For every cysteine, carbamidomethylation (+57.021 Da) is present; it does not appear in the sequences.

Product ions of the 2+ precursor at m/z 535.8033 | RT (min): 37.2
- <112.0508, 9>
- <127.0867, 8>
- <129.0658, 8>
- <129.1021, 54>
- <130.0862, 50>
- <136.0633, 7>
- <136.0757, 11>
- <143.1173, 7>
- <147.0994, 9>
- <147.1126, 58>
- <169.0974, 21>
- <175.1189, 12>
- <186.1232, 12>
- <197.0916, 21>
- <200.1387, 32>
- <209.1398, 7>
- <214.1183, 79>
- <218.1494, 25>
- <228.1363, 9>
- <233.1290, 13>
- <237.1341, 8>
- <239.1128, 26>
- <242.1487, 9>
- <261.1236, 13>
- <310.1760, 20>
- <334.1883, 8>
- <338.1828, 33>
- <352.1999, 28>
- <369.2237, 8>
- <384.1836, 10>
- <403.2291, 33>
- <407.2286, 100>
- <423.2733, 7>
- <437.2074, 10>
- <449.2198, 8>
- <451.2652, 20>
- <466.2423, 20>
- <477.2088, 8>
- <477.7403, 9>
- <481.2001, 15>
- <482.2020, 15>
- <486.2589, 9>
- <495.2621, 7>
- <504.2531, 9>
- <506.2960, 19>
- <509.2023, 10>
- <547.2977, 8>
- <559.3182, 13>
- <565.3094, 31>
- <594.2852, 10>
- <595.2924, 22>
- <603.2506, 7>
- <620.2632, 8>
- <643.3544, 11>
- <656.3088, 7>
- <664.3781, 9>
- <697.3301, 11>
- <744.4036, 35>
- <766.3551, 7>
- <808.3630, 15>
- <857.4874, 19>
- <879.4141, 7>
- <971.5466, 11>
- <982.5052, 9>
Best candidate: VNITHVPYK
Posterior probability: 99%
Lower-ranked matches: none found
Mods: none; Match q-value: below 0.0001; From protein: Extra-cytoplasmic Solute Receptor (bug, Q1LHA0); Location: 210-218; Order not shown by the fragments: V1-N2
Annotated peaks: 147.1126 y1 +K; 310.1760 y2 +Y; 407.2286 y3 +P; 506.2960 y4 +V; 643.3544 y5 +H; 744.4036 y6 +T; 857.4874 y7 +I; 214.1183 b2 +VN; 565.3094 b5 +ITH; 664.3781 b6 +V; 129.1021 y1-H2O; 130.0862 y1-NH3; 197.0916 b2-NH3; 547.2977 b5-H2O; 186.1232 a2; 200.1387 internal NI-CO; 209.1398 internal HV-CO; 228.1363 internal NI; 233.1290 internal PY-CO; 237.1341 internal HV; 239.1128 internal TH; 261.1236 internal PY; 334.1883 internal HVP; 338.1828 internal THV; 352.1999 internal ITH; 451.2652 internal ITHV; 466.2423 internal NITH; 136.0757 Y immonium

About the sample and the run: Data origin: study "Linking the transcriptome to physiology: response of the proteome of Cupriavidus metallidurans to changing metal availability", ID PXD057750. In terms of species, the sample is from Cupriavidus metallidurans CH34. Conditions of this sample: medium: Tris-buffered mineral salt medium with sodium gluconate. Digestion enzyme: trypsin. Tandem mass spectra were obtained on Orbitrap Exploris 480 by means of HCD fragmentation.